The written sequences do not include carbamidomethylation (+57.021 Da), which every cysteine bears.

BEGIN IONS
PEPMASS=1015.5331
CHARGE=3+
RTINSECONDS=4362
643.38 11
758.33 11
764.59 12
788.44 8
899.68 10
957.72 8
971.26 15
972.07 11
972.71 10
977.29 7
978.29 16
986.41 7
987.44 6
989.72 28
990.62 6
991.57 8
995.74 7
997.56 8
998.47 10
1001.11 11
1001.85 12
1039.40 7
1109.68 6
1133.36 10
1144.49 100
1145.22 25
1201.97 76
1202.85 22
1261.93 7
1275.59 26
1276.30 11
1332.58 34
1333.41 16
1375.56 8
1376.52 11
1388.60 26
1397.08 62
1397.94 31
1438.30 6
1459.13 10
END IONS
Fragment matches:
y8+ 788.44
y11+ +LQD 1144.49
y14++ +VQR 764.59
y18++ 957.72
y19++ +Y 1039.40
y22++ +DPI 1201.97
y23++ +F 1275.59
y24++ +N 1332.58
y25++ +E 1397.08
b5+ 643.38
b6+ +D 758.33
b17-H2O++ 998.47
Peptide call: [Delta:H(2)C(2)]-ILENFDPIYDATVVQRLQDAEAVTIGK [very low]
Observed mass: 3043.577 Da

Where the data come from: Sampled organism(s): Bacillus subtilis subsp. subtilis str. 168. Conditions of this sample: strain: 168 trp+; material: cells (intracellular proteins); extract: Lys-C digest; method: LTQ Orbitrap Elite, CID. Fragmentation by CID. Expect fragment mass errors of up to 0.5 m/z.